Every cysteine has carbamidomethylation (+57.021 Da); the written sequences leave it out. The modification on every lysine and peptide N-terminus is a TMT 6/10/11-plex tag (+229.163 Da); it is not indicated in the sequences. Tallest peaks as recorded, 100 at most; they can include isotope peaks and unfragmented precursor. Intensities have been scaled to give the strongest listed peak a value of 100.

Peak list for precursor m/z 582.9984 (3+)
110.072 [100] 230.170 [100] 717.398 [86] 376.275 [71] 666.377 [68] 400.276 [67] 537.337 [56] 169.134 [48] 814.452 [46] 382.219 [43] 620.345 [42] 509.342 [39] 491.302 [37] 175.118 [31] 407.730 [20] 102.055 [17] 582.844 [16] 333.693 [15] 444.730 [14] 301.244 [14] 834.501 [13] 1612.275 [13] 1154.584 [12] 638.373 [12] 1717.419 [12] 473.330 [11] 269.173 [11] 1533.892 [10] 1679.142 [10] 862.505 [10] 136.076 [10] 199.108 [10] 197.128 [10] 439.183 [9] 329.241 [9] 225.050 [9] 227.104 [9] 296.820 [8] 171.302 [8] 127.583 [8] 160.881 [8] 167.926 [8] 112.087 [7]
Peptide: VAHEPVAPPEDK [secure]
Formula: C73[13C]8H129N17[15N]2O23; Precursor error: +0.9 ppm; Protein match: Phosphatidate cytidylyltransferase 2 (CDS2, O95674); Position in protein: 8-19; Organism: Homo sapiens; Measured neutral mass: 1745.973 Da; Stretches of unproven order: none
Annotated peaks: E immonium at 102.055, H immonium at 110.072, internal PV-CO at 169.134, internal PV at 197.128, internal EP-CO at 199.108, internal EP at 227.104, cleaved tag at 230.170, b3++ at 269.173, a1+ at 301.244, b1+ at 329.241, b4++ at 333.693, y1+ at 376.275, b5++ at 382.219, b2+ at 400.276, y5++ at 407.730, internal PPED at 439.183, y2+ at 491.302, a3+ at 509.342, b3+ at 537.337, y3+ at 620.345, b4+ at 666.377, y4+ at 717.398, y5+ at 814.452, a6+ at 834.501, b6+ at 862.505

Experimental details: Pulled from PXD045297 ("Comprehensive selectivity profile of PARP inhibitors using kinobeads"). Sample source (organism): Homo sapiens. Experimental condition: material: lysate mix of HEK293, K-562, HepG2 cells and placenta; method: kinobeads pull-down, TMT labelled. The enzyme used for digestion was trypsin.